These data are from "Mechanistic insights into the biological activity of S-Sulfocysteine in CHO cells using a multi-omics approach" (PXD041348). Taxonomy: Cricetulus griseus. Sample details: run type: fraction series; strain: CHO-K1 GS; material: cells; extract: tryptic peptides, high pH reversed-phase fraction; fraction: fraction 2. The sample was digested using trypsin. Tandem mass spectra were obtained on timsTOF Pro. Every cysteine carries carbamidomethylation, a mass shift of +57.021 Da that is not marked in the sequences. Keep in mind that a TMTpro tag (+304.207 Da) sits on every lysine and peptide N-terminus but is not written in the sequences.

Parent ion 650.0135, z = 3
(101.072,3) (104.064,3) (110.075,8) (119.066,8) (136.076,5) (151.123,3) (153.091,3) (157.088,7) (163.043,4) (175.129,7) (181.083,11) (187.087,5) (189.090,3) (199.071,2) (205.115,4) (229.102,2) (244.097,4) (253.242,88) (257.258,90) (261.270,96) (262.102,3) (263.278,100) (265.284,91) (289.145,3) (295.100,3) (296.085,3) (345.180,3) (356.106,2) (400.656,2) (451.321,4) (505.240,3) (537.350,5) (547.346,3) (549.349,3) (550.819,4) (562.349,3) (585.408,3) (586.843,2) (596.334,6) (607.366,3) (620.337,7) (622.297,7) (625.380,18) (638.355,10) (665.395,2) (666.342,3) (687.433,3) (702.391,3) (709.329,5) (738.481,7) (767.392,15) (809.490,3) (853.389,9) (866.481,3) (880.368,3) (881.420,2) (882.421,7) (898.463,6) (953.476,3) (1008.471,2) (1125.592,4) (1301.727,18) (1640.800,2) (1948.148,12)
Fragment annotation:
625.380 y3
767.392 b4
638.355 b3
738.481 y4
882.421 b5
620.337 b3-H2O
451.321 y1
101.072 immonium Q
809.490 y5
607.366 y3-H2O
Best hit: TMTEDQEALSSK
Estimated probability: 90%
Not ruled out: none close
Elemental formula: C69[13C]14H140N16[15N]4O30S
Calculated mass: 1947.0116 Da
Matched intensity: 10%
Bonds covered: 7 of 11
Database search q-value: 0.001
Protein match: GRIP and coiled-coil domain-containing protein 2 (Gcc2, A0A8C2MZJ5)
Taxon: Cricetulus griseus
Measured neutral mass: 1947.019 Da